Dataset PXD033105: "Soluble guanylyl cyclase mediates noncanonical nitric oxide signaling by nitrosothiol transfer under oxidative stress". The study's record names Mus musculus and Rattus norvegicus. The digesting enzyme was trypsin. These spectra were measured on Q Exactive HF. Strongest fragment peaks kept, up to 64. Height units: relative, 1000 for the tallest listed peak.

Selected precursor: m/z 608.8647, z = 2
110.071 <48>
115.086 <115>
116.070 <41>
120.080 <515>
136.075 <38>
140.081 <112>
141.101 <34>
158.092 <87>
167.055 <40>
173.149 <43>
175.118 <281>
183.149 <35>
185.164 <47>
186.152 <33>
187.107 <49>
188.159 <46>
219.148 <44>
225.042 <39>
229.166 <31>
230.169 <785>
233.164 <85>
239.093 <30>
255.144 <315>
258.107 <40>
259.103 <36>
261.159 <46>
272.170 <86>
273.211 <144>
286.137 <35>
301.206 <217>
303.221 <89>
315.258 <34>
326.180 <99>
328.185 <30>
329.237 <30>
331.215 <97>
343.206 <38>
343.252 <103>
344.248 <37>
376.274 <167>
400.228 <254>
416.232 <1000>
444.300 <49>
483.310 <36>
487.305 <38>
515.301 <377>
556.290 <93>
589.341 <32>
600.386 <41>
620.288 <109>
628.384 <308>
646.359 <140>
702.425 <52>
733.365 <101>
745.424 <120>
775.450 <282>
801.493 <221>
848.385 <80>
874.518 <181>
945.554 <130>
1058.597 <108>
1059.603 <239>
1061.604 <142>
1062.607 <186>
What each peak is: 416.232 b2; 230.169 whole tag; 120.080 F immonium; 515.301 b3; 255.144 y2-NH3; 628.384 b4; 775.450 b5; 175.118 y1; 801.493 y7; 301.206 b1; 874.518 b6; 273.211 a1; 945.554 b7; 326.180 y3-NH3; 158.092 y1-NH3; 272.170 y2; 233.164 int LF-CO; 702.425 y6; 261.159 int LF; 600.386 a4; 343.206 y3; 487.305 a3; 589.341 y5; 328.185 int DVL
Putative peptide: [TMT6plex]-ADVLFVAPR
Conf.: very strong, 99%
Other possibilities: none found
Elemental formula: C54[13C]4H94N13[15N]O14
Error: -2.5 ppm
Explained intensity: 63%
Backbone bonds with an ion: 8 of 8
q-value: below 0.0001
Precursor neutral mass: 1215.715 Da